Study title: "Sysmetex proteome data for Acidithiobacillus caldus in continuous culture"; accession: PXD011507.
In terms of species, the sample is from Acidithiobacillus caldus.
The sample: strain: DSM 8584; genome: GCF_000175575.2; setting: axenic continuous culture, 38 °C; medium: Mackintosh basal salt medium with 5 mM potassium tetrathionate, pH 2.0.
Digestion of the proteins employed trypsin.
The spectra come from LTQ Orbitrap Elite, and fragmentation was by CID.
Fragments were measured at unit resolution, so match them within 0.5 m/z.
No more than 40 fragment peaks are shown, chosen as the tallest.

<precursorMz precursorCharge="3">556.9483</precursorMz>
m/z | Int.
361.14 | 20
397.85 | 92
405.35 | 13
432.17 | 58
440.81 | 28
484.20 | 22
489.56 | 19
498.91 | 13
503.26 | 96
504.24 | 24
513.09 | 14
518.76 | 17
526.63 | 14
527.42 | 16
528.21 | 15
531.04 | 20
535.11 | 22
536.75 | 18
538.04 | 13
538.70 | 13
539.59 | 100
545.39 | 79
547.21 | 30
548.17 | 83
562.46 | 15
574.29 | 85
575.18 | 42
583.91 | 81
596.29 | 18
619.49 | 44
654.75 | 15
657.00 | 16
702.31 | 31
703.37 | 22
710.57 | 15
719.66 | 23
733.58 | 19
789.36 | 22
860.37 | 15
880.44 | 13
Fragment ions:
361.14,y3+
405.35,b7++
432.17,y4+
440.81,b8++
484.20,b9++
503.26,y5+
504.24,y5+ isotope
547.21,b5-H2O+
548.17,b10++
574.29,y6+
575.18,y6+ isotope
583.91,b11++
619.49,b12++
654.75,b13++
657.00,y13++
702.31,y7+
719.66,b14++
789.36,y8+
860.37,y9+
880.44,b8+
Peptide call: [+43.0058]-KANHAMIASQAAAEGR
Probability: 80%
Other contenders: none
Observed mass: 1667.823 Da